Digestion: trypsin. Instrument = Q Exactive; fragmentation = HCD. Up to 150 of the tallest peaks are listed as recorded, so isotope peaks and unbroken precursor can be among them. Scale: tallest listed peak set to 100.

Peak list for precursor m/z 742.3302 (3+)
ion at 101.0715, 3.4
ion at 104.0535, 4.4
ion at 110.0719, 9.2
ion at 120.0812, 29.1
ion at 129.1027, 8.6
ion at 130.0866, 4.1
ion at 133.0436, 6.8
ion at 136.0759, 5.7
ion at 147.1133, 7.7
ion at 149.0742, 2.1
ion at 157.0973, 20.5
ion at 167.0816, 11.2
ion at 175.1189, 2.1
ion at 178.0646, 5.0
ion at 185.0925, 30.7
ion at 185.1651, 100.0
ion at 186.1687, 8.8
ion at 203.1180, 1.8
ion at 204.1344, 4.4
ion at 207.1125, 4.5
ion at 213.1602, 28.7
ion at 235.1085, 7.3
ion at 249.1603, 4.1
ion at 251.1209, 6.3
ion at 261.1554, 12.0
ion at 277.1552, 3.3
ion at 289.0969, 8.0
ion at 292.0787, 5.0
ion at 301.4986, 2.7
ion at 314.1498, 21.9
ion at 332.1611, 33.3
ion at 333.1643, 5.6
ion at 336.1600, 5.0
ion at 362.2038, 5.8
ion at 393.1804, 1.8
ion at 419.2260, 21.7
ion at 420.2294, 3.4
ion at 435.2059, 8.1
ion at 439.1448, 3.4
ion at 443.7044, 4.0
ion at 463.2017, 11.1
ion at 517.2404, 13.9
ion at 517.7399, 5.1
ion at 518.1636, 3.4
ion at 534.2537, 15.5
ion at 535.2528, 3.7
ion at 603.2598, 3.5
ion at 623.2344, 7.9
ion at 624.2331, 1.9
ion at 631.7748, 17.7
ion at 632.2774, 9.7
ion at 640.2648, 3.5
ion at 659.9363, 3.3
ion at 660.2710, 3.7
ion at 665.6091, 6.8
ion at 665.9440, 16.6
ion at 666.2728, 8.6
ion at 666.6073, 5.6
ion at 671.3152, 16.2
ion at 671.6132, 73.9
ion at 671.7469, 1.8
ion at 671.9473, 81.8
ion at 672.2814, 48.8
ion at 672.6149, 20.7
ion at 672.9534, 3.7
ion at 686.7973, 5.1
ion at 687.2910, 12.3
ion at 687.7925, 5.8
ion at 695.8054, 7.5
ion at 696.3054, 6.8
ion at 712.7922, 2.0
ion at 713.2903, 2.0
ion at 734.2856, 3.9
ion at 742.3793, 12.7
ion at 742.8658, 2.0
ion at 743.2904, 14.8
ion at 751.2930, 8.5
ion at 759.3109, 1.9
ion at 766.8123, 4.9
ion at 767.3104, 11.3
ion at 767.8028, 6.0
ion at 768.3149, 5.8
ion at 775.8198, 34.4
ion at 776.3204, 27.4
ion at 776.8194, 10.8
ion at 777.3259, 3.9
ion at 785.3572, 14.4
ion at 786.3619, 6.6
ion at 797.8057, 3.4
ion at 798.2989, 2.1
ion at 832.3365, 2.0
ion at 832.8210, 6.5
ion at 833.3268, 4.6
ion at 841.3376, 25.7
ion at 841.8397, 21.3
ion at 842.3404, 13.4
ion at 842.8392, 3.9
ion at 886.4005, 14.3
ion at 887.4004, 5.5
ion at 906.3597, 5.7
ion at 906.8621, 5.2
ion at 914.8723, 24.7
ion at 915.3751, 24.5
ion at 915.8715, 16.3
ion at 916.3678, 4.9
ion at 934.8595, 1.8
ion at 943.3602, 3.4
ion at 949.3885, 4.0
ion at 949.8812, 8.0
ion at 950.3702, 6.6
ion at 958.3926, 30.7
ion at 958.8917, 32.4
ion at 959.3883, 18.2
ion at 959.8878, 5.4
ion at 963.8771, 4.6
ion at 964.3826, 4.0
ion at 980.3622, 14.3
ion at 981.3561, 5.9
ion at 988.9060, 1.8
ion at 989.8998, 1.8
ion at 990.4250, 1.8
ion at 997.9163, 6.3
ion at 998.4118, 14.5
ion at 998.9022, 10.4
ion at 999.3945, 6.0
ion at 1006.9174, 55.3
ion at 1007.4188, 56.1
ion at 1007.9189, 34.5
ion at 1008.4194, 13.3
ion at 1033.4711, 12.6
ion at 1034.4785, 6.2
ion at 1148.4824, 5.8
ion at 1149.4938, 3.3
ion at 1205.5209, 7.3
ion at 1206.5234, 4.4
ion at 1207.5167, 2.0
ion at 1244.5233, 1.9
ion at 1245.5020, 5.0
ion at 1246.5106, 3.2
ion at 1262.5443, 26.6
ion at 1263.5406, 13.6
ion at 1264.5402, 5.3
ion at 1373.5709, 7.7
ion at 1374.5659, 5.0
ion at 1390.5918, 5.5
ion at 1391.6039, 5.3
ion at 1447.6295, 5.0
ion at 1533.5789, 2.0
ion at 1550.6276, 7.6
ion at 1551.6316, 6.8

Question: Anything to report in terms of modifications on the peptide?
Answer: Yes, this peptide has carbamidomethylation on C7 and deamidation on N16.

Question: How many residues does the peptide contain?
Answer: A total of 21 residues.

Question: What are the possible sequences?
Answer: VIPSFMC(cam)QGGDFTNHN(deam)GTGGK, probability 0.99

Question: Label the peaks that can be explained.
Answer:
101.0715,Imm-Q
104.0535,Imm-M
110.0719,Imm-H
120.0812,Imm-F
129.1027,y1-H2O
130.0866,y1-NH3
133.0436,Imm-C(cam)
147.1133,y1
157.0973,internal-PS-CO
167.0816,internal-PS-H2O
185.0925,internal-PS
185.1651,a2
186.1687,a2 iso1
204.1344,y2
207.1125,internal-SF-CO
213.1602,b2
235.1085,internal-SF
261.1554,y3
289.0969,internal-C(cam)Q
292.0787,internal-MC(cam)
314.1498,internal-PSF-H2O
332.1611,internal-PSF
333.1643,internal-PSF iso1
336.1600,y7 2+
362.2038,y4
393.1804,y8 2+
419.2260,y5
420.2294,y5 iso1
439.1448,internal-FMC(cam)
443.7044,y9 2+
463.2017,internal-PSFM
517.2404,y10 2+
517.7399,y10 2+ iso1
534.2537,y6
535.2528,y6 iso1
603.2598,y12 2+
623.2344,internal-PSFMC(cam)
624.2331,internal-PSFMC(cam) iso1
631.7748,y13 2+
632.2774,y13 2+ iso1
671.3152,y7
671.6132,y19 3+
671.9473,y19 3+ iso1
672.2814,y19 3+ iso2
672.6149,y19 3+ iso3
686.7973,y14-H2O 2+
687.2910,y14-NH3 2+
687.7925,y14-NH3 2+ iso1
695.8054,y14 2+
696.3054,y14 2+ iso1
751.2930,internal-PSFMC(cam)Q
766.8123,y15-H2O 2+
767.3104,y15-NH3 2+
775.8198,y15 2+
776.3204,y15 2+ iso1
776.8194,y15 2+ iso2
777.3259,y15 2+ iso3
785.3572,y8
786.3619,y8 iso1
832.3365,y16-H2O 2+
832.8210,y16-NH3 2+
833.3268,y16-NH3 2+ iso1
841.3376,y16 2+
841.8397,y16 2+ iso1
842.3404,y16 2+ iso2
842.8392,y16 2+ iso3
886.4005,y9
887.4004,y9 iso1
906.3597,y17-NH3 2+
906.8621,y17-NH3 2+ iso1
914.8723,y17 2+
915.3751,y17 2+ iso1
915.8715,y17 2+ iso2
916.3678,y17 2+ iso3
949.3885,y18-H2O 2+
949.8812,y18-NH3 2+
958.3926,y18 2+
958.8917,y18 2+ iso1
959.3883,y18 2+ iso2
959.8878,y18 2+ iso3
997.9163,y19-H2O 2+
998.4118,y19-NH3 2+
1006.9174,y19 2+
1007.4188,y19 2+ iso1
1007.9189,y19 2+ iso2
1008.4194,y19 2+ iso3
1033.4711,y10
1034.4785,y10 iso1
1205.5209,y12
1206.5234,y12 iso1
1207.5167,y12 iso2
1244.5233,y13-H2O
1245.5020,y13-NH3
1246.5106,y13-NH3 iso1
1262.5443,y13
1263.5406,y13 iso1
1264.5402,y13 iso2
1373.5709,y14-NH3
1374.5659,y14-NH3 iso1
1390.5918,y14
1391.6039,y14 iso1
1550.6276,y15
1551.6316,y15 iso1